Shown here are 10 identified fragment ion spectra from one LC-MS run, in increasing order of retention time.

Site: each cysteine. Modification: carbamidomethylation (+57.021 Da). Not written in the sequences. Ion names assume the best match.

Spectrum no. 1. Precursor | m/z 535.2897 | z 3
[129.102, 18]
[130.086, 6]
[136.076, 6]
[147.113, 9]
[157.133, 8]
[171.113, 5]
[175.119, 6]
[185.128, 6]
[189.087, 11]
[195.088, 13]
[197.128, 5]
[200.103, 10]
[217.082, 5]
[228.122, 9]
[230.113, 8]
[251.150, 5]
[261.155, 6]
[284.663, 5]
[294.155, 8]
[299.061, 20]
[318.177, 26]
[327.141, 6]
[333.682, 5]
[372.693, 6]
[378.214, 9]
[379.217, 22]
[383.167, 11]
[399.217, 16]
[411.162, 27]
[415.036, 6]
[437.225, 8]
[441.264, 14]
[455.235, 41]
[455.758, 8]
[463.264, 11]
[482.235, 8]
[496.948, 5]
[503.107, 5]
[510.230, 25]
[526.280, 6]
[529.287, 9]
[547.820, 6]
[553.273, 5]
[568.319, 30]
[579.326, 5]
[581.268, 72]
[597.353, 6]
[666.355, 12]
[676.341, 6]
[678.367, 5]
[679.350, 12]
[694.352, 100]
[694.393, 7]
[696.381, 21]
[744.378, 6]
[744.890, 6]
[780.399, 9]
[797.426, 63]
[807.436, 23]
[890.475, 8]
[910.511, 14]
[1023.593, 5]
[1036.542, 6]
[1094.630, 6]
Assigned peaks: [(147.113, "y1 +K"), (261.155, "y2 +N"), (318.177, "y3 +G"), (455.235, "y4 +H"), (228.122, "y4++"), (568.319, "y5 +L"), (284.663, "y5++"), (696.381, "y6 +Q"), (797.426, "y7 +T"), (399.217, "y7++"), (910.511, "y8 +I"), (455.758, "y8++"), (1023.593, "y9 +I"), (1094.630, "y10 +A"), (547.820, "y10++"), (597.353, "y11++ +V"), (694.393, "y13++ +GH"), (463.264, "y13+++"), (496.948, "y14+++ +T"), (217.082, "b2 +DT"), (411.162, "b4 +GH"), (510.230, "b5 +V"), (581.268, "b6 +A"), (694.352, "b7 +I"), (807.436, "b8 +I"), (1036.542, "b10 +TQ"), (129.102, "y1-H2O"), (130.086, "y1-NH3"), (437.225, "y4-H2O"), (679.350, "y6-NH3"), (780.399, "y7-NH3"), (676.341, "b7-H2O"), (890.475, "b9-H2O"), (189.087, "a2"), (383.167, "a4"), (482.235, "a5"), (553.273, "a6"), (666.355, "a7"), (529.287, "prec-H2O+++"), (157.133, "internal-AI-CO"), (171.113, "internal-VA"), (185.128, "internal-AI"), (195.088, "internal-GH"), (230.113, "internal-TQ"), (251.150, "internal-LH"), (294.155, "internal-GHV")]
First choice: DTGHVAIITQLHGNK
Match probability: 99%
Organism: Escherichia coli

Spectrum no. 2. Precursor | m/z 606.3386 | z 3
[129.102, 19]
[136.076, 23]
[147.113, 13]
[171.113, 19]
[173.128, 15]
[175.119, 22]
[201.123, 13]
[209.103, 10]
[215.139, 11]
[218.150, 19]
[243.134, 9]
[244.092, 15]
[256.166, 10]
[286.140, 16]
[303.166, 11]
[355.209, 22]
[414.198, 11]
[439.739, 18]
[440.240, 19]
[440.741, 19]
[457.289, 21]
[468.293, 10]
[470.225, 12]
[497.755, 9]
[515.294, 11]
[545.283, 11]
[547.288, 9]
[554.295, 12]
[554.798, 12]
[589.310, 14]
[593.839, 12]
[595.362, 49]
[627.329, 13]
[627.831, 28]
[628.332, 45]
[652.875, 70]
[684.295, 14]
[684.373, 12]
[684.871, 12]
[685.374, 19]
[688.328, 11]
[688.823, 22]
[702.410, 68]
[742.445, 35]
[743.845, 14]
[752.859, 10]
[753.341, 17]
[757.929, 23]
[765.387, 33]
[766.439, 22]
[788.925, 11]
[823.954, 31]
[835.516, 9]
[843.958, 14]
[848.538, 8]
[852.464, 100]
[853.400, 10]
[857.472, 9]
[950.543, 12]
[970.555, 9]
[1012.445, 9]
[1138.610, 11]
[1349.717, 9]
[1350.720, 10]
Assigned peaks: [(147.113, "y1 +K"), (218.150, "y2 +A"), (355.209, "y3 +H"), (468.293, "y4 +I"), (848.538, "y8"), (595.362, "y11++ +GQR"), (652.875, "y12++ +D"), (702.410, "y13++ +V"), (766.439, "y14++ +Q"), (823.954, "y15++ +D"), (852.464, "y16++ +G"), (171.113, "b2 +LG"), (286.140, "b3 +D"), (414.198, "b4 +Q"), (1349.717, "b13"), (129.102, "y1-H2O"), (201.123, "y2-NH3"), (757.929, "y14-NH3++"), (209.103, "internal-HA"), (244.092, "internal-DQ"), (1350.720, "b13 isotope")]
First choice: LGDQVDGQRPLAVIHAK
Match probability: 99%
Organism: Escherichia coli

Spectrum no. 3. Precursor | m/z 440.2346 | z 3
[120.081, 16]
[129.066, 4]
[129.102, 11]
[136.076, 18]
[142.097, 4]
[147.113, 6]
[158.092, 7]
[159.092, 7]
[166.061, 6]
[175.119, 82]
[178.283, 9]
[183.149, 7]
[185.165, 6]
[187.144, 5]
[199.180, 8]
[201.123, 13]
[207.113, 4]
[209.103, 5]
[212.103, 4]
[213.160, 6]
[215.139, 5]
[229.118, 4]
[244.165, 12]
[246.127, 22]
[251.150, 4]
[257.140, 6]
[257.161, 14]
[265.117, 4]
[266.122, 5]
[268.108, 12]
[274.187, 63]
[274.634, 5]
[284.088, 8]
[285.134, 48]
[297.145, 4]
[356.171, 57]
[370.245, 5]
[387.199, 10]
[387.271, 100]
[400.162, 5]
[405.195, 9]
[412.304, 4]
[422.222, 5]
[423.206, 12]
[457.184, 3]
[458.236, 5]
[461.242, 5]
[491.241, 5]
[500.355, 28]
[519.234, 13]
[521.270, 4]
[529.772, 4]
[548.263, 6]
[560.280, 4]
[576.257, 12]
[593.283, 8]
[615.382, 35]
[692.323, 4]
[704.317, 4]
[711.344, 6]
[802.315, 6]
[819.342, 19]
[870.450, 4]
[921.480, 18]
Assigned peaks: [(175.119, "y1 +R"), (274.187, "y2 +V"), (387.271, "y3 +I"), (500.355, "y4 +L"), (615.382, "y5 +D"), (285.134, "b2 +FH"), (356.171, "b3 +A"), (519.234, "b4 +Y"), (576.257, "b5 +G"), (704.317, "b6 +Q"), (819.342, "b7 +D"), (158.092, "y1-NH3"), (257.161, "y2-NH3"), (370.245, "y3-NH3"), (802.315, "b7-NH3"), (257.140, "a2"), (491.241, "a4"), (548.263, "a5"), (185.165, "internal-IV-CO"), (201.123, "internal-DL-CO"), (209.103, "internal-HA"), (213.160, "internal-IV"), (229.118, "internal-DL"), (120.081, "immonium F"), (136.076, "immonium Y")]
First choice: FHAYGQDLIVR
Match probability: 99%
Organism: Escherichia coli

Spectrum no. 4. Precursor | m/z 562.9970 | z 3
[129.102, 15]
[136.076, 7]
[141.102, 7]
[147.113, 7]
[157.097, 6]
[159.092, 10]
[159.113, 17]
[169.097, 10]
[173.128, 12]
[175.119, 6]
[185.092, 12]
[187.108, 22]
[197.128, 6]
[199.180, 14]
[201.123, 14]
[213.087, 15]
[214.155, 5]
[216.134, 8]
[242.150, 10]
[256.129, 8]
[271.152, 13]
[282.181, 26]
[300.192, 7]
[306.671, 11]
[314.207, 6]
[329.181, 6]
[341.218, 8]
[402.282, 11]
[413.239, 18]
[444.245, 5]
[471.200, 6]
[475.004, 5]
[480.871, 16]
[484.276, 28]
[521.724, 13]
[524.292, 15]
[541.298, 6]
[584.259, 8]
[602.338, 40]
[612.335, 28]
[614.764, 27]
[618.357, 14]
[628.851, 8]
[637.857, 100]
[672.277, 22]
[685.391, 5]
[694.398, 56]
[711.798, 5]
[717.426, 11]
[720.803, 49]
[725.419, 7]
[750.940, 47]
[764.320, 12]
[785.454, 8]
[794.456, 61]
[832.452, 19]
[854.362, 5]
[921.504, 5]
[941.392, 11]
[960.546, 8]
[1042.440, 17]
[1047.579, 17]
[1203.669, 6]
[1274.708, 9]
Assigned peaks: [(147.113, "y1 +K"), (402.282, "y3 +RV"), (618.357, "y5 +TD"), (717.426, "y6 +V"), (832.452, "y7 +D"), (960.546, "y8 +K"), (1047.579, "y9 +S"), (524.292, "y9++"), (1203.669, "y11 +GV"), (602.338, "y11++"), (1274.708, "y12 +A"), (637.857, "y12++"), (694.398, "y13++ +I"), (750.940, "y14++ +L"), (794.456, "y15++ +S"), (187.108, "b2 +VS"), (300.192, "b3 +L"), (129.102, "y1-H2O"), (628.851, "y12-H2O++"), (685.391, "y13-H2O++"), (785.454, "y15-H2O++"), (169.097, "b2-H2O"), (282.181, "b3-H2O"), (159.113, "a2"), (157.097, "internal-GV"), (173.128, "internal-SL-CO"), (201.123, "internal-SL"), (216.134, "internal-SK"), (242.150, "internal-IAG"), (314.207, "internal-SLI"), (341.218, "internal-IAGV"), (444.245, "internal-KDVT")]
First choice: VSLIAGVSKDVTDRVK
Match probability: 99%
Organism: Escherichia coli

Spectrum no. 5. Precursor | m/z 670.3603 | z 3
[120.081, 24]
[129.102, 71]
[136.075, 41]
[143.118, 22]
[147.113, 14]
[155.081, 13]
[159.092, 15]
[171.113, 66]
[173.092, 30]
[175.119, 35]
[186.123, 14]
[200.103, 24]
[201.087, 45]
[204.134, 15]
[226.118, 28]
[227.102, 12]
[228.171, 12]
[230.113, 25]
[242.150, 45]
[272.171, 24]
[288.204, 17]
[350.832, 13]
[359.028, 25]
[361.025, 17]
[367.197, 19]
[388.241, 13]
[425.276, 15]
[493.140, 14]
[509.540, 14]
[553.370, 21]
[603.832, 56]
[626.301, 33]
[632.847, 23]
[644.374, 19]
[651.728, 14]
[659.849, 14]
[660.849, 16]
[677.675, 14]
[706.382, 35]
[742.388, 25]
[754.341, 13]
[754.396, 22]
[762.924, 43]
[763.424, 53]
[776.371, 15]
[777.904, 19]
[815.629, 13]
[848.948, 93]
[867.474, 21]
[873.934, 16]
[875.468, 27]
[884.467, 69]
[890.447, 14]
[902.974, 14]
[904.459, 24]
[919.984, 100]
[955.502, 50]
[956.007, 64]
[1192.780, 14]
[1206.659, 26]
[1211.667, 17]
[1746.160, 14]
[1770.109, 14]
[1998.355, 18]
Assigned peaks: [(175.119, "y1 +R"), (388.241, "y3 +GR"), (632.847, "y12++"), (706.382, "y13++ +F"), (762.924, "y14++ +L"), (848.948, "y16++ +GD"), (884.467, "y17++ +A"), (919.984, "y18++ +A"), (955.502, "y19++ +A"), (171.113, "b2 +VA"), (242.150, "b3 +A"), (875.468, "y17-H2O++"), (143.118, "a2"), (200.103, "internal-AAG"), (120.081, "immonium F"), (763.424, "y14++ isotope"), (956.007, "y19++ isotope")]
First choice: VAAAGDLFVAVVGHQADGRR
Match probability: 90%
Organism: Escherichia coli

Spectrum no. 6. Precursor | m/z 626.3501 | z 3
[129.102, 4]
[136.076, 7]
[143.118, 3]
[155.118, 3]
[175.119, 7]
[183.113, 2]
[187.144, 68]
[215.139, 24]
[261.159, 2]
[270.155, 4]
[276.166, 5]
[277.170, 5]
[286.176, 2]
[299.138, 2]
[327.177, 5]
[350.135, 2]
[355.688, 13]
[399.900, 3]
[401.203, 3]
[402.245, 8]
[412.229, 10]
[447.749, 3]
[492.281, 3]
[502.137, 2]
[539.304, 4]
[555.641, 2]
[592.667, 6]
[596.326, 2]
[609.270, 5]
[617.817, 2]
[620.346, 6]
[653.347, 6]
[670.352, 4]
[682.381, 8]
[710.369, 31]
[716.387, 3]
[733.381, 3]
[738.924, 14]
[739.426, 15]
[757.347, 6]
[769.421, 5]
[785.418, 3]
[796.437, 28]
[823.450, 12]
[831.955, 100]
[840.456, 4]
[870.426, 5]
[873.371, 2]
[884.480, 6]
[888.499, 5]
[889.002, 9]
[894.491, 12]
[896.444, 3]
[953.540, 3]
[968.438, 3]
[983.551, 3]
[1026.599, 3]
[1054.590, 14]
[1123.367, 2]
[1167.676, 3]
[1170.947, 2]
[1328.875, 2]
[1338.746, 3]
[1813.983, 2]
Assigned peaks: [(175.119, "y1 +R"), (402.245, "y4 +GLG"), (539.304, "y5 +H"), (270.155, "y5++"), (596.326, "y6 +G"), (653.347, "y7 +G"), (327.177, "y7++"), (710.369, "y8 +G"), (355.688, "y8++"), (823.450, "y9 +L"), (412.229, "y9++"), (894.491, "y10 +A"), (447.749, "y10++"), (682.381, "y14++"), (738.924, "y15++ +L"), (796.437, "y16++ +D"), (831.955, "y17++ +A"), (888.499, "y18++ +L"), (592.667, "y18+++"), (215.139, "b2 +TL"), (286.176, "b3 +A"), (401.203, "b4 +D"), (785.418, "b7 +LDR"), (884.480, "b8 +V"), (983.551, "b9 +V"), (492.281, "b9++"), (1054.590, "b10 +A"), (1167.676, "b11 +L"), (1338.746, "b14 +GGG"), (187.144, "a2"), (1026.599, "a10"), (620.346, "prec-H2O+++"), (739.426, "y15++ isotope"), (889.002, "y18++ isotope")]
First choice: TLADLDRVVALGGGHGLGR
Match probability: 99%
Organism: Escherichia coli

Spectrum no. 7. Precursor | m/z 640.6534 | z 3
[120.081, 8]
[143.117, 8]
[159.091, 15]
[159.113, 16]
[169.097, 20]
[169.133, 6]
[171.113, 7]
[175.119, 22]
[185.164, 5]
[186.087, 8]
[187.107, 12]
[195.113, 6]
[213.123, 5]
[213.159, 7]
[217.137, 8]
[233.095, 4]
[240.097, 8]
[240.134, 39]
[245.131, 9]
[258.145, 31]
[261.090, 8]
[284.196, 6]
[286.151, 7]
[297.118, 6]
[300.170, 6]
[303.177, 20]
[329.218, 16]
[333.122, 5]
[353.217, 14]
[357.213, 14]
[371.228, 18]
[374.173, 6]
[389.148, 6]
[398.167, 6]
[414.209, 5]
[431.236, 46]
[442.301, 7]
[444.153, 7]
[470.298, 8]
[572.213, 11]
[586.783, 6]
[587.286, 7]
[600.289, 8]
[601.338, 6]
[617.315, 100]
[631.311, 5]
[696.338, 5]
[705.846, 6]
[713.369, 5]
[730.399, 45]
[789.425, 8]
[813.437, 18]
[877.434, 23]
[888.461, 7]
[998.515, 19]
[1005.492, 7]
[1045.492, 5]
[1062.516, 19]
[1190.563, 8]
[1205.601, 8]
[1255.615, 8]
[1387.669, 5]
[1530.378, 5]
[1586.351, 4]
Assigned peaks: [(175.119, "y1 +R"), (303.177, "y2 +Q"), (431.236, "y3 +Q"), (617.315, "y4 +W"), (730.399, "y5 +I"), (877.434, "y6 +M(ox)"), (1005.492, "y7 +Q"), (1062.516, "y8 +G"), (187.107, "b2 +VS"), (258.145, "b3 +A"), (357.213, "b4 +V"), (470.298, "b5 +L"), (601.338, "b6 +M"), (1190.563, "b11"), (286.151, "y2-NH3"), (414.209, "y3-NH3"), (600.289, "y4-NH3"), (713.369, "y5-NH3"), (813.437, "y6-CH4SO"), (998.515, "y8-CH4SO"), (1045.492, "y8-NH3"), (1255.615, "y10-CH4SO"), (169.097, "b2-H2O"), (240.134, "b3-H2O"), (159.113, "a2"), (329.218, "a4"), (442.301, "a5"), (143.117, "internal-AV-CO"), (171.113, "internal-AV"), (185.164, "internal-VL-CO"), (186.087, "internal-QG"), (213.159, "internal-VL"), (217.137, "internal-LM-CO"), (233.095, "internal-ME-CO"), (245.131, "internal-LM"), (261.090, "internal-ME"), (284.196, "internal-AVL"), (300.170, "internal-IW"), (333.122, "internal-GQM(ox)"), (371.228, "internal-SAVL"), (374.173, "internal-LME"), (389.148, "internal-MEQ"), (159.091, "immonium W")]
First choice: VSAVLMEQGQM(ox)IWQQR
Match probability: 99%
Organism: Escherichia coli

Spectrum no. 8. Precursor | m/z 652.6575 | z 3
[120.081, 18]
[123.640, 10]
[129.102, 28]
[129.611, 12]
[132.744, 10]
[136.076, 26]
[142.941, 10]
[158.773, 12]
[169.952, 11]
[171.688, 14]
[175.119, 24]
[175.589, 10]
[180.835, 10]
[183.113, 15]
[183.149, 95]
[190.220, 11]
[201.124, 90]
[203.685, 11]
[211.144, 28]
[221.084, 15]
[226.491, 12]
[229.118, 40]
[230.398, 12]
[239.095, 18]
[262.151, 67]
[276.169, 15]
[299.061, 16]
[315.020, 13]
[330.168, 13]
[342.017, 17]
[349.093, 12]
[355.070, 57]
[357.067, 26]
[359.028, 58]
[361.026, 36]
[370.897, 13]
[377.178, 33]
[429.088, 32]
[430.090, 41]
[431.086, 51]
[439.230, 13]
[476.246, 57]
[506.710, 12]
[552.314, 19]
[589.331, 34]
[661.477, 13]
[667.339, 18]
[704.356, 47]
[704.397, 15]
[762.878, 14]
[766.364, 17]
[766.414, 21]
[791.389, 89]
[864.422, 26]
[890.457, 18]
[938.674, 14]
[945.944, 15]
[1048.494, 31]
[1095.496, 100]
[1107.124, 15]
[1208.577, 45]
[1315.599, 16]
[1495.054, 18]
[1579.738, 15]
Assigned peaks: [(175.119, "y1 +R"), (262.151, "y2 +S"), (377.178, "y3 +D"), (476.246, "y4 +V"), (589.331, "y5 +I"), (704.356, "y6 +D"), (791.389, "y7 +S"), (890.457, "y8 +V"), (864.422, "y16++"), (229.118, "b2 +DL"), (330.168, "b3 +T"), (1048.494, "b10-H2O"), (201.124, "a2"), (120.081, "immonium F")]
First choice: DLTSGFKESTVSDIVDSR
Match probability: 99%
Organism: Escherichia coli

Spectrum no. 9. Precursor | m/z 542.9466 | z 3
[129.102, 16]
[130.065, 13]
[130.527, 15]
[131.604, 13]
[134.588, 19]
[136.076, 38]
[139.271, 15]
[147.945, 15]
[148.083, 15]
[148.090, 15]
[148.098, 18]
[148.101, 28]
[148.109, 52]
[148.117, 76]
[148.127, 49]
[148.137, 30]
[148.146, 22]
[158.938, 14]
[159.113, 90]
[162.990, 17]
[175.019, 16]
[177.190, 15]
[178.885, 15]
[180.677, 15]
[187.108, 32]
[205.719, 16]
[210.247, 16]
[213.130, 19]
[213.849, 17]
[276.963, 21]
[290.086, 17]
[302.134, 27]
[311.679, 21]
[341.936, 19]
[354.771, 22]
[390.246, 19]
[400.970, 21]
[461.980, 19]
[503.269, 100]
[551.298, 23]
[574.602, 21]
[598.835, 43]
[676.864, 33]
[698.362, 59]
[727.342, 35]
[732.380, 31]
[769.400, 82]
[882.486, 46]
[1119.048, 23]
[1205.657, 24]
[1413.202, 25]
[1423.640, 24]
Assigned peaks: [(698.362, "y6"), (769.400, "y7 +A"), (882.486, "y8 +I"), (187.108, "b2 +SV"), (302.134, "b3 +D"), (727.342, "b7-H2O"), (159.113, "a2"), (136.076, "immonium Y")]
First choice: SVDVGTWIAGVGYRF
Match probability: 90%
Organism: Escherichia coli

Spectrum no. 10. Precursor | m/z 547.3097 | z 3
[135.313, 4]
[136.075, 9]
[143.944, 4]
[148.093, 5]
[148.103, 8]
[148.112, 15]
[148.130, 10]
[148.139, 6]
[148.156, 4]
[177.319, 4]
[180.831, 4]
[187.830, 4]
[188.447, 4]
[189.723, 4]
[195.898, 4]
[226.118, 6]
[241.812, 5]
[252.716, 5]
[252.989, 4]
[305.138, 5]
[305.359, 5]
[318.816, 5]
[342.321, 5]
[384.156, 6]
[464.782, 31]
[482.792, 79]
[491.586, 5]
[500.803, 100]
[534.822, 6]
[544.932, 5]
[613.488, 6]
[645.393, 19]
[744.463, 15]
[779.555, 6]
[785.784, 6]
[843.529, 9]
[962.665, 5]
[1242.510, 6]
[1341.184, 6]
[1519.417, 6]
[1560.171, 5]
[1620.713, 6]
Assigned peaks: [(645.393, "y6"), (744.463, "y7 +V"), (843.529, "y8 +V"), (534.822, "y10++ +PQ")]
First choice: GNTLWPQVVSVLQAK
Match probability: 90%
Organism: Escherichia coli

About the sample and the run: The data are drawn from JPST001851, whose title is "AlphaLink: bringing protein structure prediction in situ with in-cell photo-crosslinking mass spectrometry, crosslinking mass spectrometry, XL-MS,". The sample under study is from Escherichia coli. Escherichia coli K12 cells were grown with the photo-reactive amino acid photo-leucine and UV crosslinked in vivo; the membrane fraction was digested and crosslinked peptides enriched by strong cation exchange and size-exclusion chromatography. The crosslinks serve as distance restraints for AlphaLink, a modified AlphaFold2 that integrates experimental contacts into structure prediction. Experimental condition: run type: fraction series; strain: K12; material: cells; treatment: photo-leucine labelling and in-cell UV crosslinking; dose: 0.75 mM photo-leucine; time: 22 h growth; medium: M9 minimal medium with 0.2% glucose; extract: membrane fraction, crosslinked peptides enriched by SCX and SEC; fraction: SCX20_SEC10. Digestion enzyme: trypsin. For these measurements the instrument was Orbitrap Fusion Lumos.